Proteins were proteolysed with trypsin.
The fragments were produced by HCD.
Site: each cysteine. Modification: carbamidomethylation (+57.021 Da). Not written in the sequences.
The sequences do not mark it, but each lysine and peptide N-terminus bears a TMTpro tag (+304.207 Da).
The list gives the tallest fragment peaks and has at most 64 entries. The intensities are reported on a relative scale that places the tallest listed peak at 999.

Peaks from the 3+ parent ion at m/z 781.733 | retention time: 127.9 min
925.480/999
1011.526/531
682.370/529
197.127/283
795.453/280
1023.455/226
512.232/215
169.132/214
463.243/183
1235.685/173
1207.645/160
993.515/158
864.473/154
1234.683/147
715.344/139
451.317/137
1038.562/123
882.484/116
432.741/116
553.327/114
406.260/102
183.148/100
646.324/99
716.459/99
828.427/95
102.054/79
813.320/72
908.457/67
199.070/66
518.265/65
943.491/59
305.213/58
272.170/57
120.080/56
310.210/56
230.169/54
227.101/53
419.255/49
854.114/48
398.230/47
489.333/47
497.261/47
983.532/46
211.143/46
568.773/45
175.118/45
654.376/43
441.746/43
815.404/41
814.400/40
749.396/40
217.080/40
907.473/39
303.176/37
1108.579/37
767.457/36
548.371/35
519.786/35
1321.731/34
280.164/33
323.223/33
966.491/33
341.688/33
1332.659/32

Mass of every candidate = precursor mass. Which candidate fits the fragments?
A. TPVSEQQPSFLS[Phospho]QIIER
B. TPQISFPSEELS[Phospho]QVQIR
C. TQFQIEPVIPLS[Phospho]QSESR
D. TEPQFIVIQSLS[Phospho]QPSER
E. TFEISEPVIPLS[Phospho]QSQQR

Answer E: TFEISEPVIPLS[Phospho]QSQQR. The counts of b and y ions that match are 2 for A, 2 for B, 2 for C, 3 for D and 17 for E.

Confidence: probable
Competing matches: TFEISEPVIPLSQS[Phospho]QQR, outside chance
Matched peaks for the leading candidate:
m/z 102.054: immonium E
m/z 120.080: immonium F
m/z 169.132: int PV-CO
m/z 175.118: y1
m/z 183.148: int IP-CO
m/z 197.127: int PV
m/z 199.070: int SE-H2O
m/z 211.143: int IP
m/z 217.080: int SE
m/z 227.101: int EP
m/z 303.176: y2
m/z 305.213: tag ion
m/z 310.210: int PVI
m/z 406.260: b1
m/z 463.243: y8-H3PO4++
m/z 512.232: y8++
m/z 518.265: y4
m/z 519.786: y9-H3PO4++
m/z 553.327: b2
m/z 568.773: y9++
m/z 646.324: y5
m/z 654.376: a3
m/z 682.370: b3
m/z 715.344: y6-H3PO4
m/z 767.457: a4
m/z 795.453: b4
m/z 813.320: y6
m/z 828.427: y7-H3PO4
m/z 864.473: b5-H2O
m/z 882.484: b5
m/z 925.480: y8-H3PO4
m/z 983.532: a6
m/z 993.515: b6-H2O
m/z 1011.526: b6
m/z 1023.455: y8
m/z 1038.562: y9-H3PO4
m/z 1108.579: b7
m/z 1207.645: b8
m/z 1234.683: y11-H3PO4
m/z 1235.685: y11-H3PO4 isotope
m/z 1332.659: y11